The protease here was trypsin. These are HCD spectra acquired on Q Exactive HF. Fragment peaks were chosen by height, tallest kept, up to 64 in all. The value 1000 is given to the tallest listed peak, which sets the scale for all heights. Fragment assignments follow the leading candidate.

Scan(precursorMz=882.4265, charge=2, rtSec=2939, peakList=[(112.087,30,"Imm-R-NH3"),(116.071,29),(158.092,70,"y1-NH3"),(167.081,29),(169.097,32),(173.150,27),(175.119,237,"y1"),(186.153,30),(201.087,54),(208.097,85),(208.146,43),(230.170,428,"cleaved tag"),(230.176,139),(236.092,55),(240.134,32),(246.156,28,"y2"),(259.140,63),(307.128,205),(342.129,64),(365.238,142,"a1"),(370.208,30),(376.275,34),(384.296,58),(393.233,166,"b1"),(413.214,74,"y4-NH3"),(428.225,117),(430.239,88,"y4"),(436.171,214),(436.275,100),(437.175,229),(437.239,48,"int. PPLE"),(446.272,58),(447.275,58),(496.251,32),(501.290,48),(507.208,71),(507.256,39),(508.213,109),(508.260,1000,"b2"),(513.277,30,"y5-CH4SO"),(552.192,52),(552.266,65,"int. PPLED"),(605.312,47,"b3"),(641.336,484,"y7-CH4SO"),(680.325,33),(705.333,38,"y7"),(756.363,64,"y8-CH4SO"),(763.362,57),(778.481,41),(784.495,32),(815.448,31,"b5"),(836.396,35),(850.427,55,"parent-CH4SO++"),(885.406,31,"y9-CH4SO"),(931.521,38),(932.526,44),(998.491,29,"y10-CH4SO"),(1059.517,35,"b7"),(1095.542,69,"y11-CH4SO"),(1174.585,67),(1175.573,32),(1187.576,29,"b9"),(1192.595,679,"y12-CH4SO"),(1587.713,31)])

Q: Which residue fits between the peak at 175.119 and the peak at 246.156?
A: The step is 71.037; alanine (A) has residue mass 71.037 and matches it.

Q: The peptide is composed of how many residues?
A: 14 amino acid residues.

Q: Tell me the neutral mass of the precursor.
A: It is 1762.838 Da, since (m/z − 1.00728) × 2 gives that value.

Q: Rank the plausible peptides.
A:
* (+229.16)-YDPPLEDGAM(+15.99)PSAR [99%]

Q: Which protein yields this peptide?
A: F-actin-capping protein subunit beta (CAPZB, P47756), residues 79 to 92.

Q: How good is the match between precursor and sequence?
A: That is an error of -0.8 ppm, since the calculated m/z is 882.4272.

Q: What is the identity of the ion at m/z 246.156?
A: Ion: y2. m/z: 246.156. Corresponds to the last 2 residues (AR), charge 1+.